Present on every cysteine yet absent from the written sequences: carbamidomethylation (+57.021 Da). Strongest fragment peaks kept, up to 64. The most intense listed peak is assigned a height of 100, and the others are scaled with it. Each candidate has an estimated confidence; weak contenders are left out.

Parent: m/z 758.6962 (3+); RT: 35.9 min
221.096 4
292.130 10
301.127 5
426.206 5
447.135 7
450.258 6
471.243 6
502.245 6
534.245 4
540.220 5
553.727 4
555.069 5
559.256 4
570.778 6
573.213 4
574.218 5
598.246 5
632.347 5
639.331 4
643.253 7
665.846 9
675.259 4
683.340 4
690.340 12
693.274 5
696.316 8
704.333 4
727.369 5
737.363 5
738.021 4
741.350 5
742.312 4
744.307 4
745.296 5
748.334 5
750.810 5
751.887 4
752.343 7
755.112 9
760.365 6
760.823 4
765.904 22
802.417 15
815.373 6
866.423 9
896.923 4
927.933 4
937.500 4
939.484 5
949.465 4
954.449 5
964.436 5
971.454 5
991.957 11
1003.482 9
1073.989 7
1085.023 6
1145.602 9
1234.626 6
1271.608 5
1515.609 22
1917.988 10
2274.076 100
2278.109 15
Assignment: KYGAMTYLDEVHAVGM[+15.9949]YGPR 0.90
Precursor error: +2.6 ppm | Bonds covered: 6 of 19 | Protein: 5-aminolevulinate synthase (CCNA_01417, A0A0H3C6H4) | Residues: 206-225 | Taxon: Caulobacter vibrioides | Neutral mass: 2273.067 Da | Residues whose order the peaks leave open: K1-Y2, G3-A4, M5-Y7, L8-V11, A13-V14, G15-R20
Fragment annotation:
m/z 696.316: y6
m/z 866.423: y8
m/z 1003.482: y9
m/z 502.245: y9++
m/z 927.933: y16++
m/z 991.957: y18++
m/z 815.373: b7
m/z 1271.608: b11
m/z 939.484: y9-CH4SO
m/z 954.449: y17-H2O++
m/z 534.245: b5-NH3
m/z 964.436: b17-H2O++
m/z 737.363: precursor-CH4SO+++
m/z 2274.076: precursor

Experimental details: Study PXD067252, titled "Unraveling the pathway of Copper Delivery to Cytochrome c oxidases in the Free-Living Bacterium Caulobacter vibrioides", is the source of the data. Origin (species): Caulobacter vibrioides NA1000. Experimental condition: strain: NA1000; material: whole cells. The peptides come from proteins digested with trypsin. Run on timsTOF Pro.